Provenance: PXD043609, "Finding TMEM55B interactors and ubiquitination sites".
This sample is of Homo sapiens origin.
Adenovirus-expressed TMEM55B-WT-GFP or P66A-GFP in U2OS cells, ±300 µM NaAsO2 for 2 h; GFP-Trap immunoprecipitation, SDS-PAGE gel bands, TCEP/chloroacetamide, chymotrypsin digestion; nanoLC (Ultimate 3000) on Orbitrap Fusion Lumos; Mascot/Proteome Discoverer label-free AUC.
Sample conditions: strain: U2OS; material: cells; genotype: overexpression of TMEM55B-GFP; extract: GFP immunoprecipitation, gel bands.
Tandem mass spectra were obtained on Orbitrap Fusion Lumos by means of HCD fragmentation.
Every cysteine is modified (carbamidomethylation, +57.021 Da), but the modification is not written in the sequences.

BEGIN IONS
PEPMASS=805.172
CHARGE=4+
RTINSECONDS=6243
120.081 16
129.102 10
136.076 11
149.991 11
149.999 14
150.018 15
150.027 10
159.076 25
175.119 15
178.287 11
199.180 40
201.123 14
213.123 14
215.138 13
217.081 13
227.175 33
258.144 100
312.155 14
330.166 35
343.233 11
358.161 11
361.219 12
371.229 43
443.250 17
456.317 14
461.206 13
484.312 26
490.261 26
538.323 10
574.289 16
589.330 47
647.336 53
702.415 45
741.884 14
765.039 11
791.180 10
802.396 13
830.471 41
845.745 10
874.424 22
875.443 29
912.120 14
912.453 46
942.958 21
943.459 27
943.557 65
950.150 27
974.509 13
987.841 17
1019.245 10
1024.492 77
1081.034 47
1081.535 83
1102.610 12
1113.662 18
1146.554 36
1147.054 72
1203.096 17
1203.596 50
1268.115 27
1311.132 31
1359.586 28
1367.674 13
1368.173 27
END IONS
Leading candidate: TGVLILSELMIYCLEHNEKVEVPMMLR - very strong
Molecular formula: C142H237N35O41S4
Monoisotopic mass: 3216.6419 Da
Explained intensity: 56%
From protein: Tyrosine-protein phosphatase non-receptor type 14 (PTPN14, Q15678)
Organism: Homo sapiens
Measured neutral mass: 3216.659 Da
Assignments:
175.119	y1
647.336	y5
875.443	y7
974.509	y8
1102.610	y9
741.884	y12 2+
942.958	y15 2+
1024.492	y16 2+
1081.034	y17 2+
1146.554	y18 2+
1203.096	y19 2+
802.396	y19 3+
1311.132	y21 2+
874.424	y21 3+
1367.674	y22 2+
912.120	y22 3+
159.076	b2
258.144	b3
371.229	b4
484.312	b5
343.233	a4
456.317	a5
312.155	internal LSE-H2O
330.166	internal LSE
443.250	internal ILSE
461.206	internal SELM
136.076	Imm-Y
943.459	y15 2+ isotope
1081.535	y17 2+ isotope
1147.054	y18 2+ isotope
1368.173	y22 2+ isotope